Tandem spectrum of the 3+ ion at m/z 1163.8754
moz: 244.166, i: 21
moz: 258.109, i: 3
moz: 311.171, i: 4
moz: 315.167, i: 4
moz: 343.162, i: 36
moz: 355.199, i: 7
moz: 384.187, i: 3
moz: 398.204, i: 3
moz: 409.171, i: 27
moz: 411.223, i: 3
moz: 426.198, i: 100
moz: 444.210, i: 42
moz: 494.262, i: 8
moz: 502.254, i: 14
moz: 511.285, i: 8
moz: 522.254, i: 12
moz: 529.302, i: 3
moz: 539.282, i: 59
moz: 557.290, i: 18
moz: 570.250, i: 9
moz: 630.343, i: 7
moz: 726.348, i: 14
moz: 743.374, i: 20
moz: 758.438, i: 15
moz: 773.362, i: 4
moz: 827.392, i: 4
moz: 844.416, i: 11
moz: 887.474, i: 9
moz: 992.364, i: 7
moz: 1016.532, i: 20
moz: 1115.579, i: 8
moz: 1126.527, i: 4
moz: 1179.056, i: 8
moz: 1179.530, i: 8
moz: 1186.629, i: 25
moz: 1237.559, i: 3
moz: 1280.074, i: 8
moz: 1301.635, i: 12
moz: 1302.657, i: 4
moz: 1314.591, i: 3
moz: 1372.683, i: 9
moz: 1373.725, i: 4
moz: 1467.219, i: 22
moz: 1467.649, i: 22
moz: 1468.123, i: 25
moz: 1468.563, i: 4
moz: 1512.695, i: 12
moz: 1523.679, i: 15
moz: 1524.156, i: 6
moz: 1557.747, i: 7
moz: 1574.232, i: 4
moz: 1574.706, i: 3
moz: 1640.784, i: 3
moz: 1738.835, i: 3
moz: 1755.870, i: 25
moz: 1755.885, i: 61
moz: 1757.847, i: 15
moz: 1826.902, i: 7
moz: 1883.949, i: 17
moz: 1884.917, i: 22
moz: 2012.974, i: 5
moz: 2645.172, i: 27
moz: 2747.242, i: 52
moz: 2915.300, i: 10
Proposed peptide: DNLTLWTSSDSGEAEGAPTGQADAVEEKKEEPK [0.99]
Modified residues: none
Elemental formula: C146H229N39O60
Calculated monoisotopic mass: 3488.6067 Da
Precursor mass error: -0.7 ppm
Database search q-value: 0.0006
Neutral mass: 3488.604 Da
Stretches of unproven order: D1-L3, S9-D10, S11-A14, P18-T19, G20-Q21, P32-K33
Annotated peaks: y2+ (244.166); GEA internal (258.109); a3+ (315.167); b3+ (343.162); y3-H2O+ (355.199); PTGQ internal (384.187); b4-H2O+ (426.198); b4+ (444.210); y4+ (502.254); b5-H2O+ (539.282); b5+ (557.290); PTGQAD internal (570.250); y5+ (630.343); b6-NH3+ (726.348); b6+ (743.374); y6+ (758.438); b7-NH3+ (827.392); b7+ (844.416); y7+ (887.474); y8+ (1016.532); y9+ (1115.579); y22-H2O++ (1126.527); y23++ (1179.056); y10+ (1186.629); y25++ (1280.074); y11+ (1301.635); y26-H2O++ (1314.591); y12+ (1372.683); y14+ (1557.747); y30++ (1574.232); y15-H2O+ (1640.784); y16-NH3+ (1738.835); y16+ (1755.870); y17+ (1826.902); y18+ (1883.949); y19+ (2012.974); y27+ (2747.242); y28-H2O+ (2915.300)

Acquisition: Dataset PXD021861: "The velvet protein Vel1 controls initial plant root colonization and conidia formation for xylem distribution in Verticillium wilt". Organism: Verticillium dahliae JR2. Sample conditions: strain: JR2; material: mycelium; medium: potato dextrose medium; time: 72 h growth; extract: GFP-Trap affinity pull-down. Proteolysis: trypsin. Spectra from Q Exactive HF. Processing: isotope clusters collapsed and converted to charge 1; other peaks left as measured.